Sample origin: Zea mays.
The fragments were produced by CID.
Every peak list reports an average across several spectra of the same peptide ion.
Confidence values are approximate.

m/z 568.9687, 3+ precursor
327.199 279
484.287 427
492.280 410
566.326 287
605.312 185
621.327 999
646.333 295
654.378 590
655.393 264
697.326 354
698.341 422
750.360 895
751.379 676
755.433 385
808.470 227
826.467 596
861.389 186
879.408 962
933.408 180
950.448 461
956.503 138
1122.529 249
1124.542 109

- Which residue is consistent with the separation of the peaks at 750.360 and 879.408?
  The difference is 129.048, which corresponds to glutamate (E), residue mass 129.043.

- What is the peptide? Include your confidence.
  #1 KQNIVATAEEEFGIR (99%)

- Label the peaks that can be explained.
  492.280 [y4] | 621.327 [y5] | 750.360 [y6] | 879.408 [y7] | 950.448 [y8] | 1122.529 [y10] | 484.287 [b4] | 654.378 [b6] | 755.433 [b7] | 826.467 [b8] | 861.389 [y7-H2O] | 933.408 [y8-NH3] | 566.326 [b5-NH3] | 808.470 [b8-H2O] | 327.199 [int(NIV)]

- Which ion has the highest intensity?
  m/z 621.327 is identified as y5, representing the last 5 residues (EFGIR), charge 1+.